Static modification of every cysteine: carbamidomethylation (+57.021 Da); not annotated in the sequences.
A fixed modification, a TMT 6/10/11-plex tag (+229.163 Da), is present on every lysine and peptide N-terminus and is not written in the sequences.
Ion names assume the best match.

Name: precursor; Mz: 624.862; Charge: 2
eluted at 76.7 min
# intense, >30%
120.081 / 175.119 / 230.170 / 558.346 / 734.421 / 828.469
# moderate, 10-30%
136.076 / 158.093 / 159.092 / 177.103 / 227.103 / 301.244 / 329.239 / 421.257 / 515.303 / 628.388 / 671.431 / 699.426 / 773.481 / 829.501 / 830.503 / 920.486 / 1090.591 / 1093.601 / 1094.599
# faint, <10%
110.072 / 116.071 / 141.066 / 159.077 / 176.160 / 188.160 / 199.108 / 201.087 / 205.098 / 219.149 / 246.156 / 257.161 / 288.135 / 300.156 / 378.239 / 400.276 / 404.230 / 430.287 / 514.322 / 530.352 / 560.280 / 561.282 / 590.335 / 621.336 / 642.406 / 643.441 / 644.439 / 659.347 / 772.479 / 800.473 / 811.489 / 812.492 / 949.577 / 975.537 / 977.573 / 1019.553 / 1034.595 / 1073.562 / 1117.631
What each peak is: 120.081 [immonium F] | 158.093 [y1-NH3] | 175.119 [y1] | 201.087 [int. AE] | 230.170 [tag ion] | 257.161 [y2-NH3] | 300.156 [int. ADL] | 301.244 [a1] | 329.239 [b1] | 400.276 [b2] | 404.230 [y3-NH3] | 421.257 [y3] | 515.303 [b3] | 621.336 [y5] | 628.388 [b4] | 671.431 [a5] | 699.426 [b5] | 734.421 [y6] | 800.473 [a6] | 828.469 [b6] | 920.486 [y8] | 975.537 [b7]
Best candidate: VADLAEFVR (prob. 0.99)
Elemental formula: C54[13C]4H94N13[15N]O16; Theoretical neutral mass: 1247.7077 Da; Cleavages seen: 8 of 8; From protein: SD07787p (Mipep, Q8T8Q1); Location: 100-108; Observed mass: 1247.709 Da; Residues whose order the peaks leave open: none

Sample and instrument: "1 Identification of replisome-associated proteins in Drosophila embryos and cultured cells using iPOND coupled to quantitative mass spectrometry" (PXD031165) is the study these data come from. Organism: Drosophila melanogaster. Sample conditions: extract: iPOND streptavidin pull-down of EdU-labelled nascent chromatin; multiplexed conditions: EdU pulse and thymidine chase replicates. Enzymatic digestion was performed using trypsin. Fragmentation by HCD.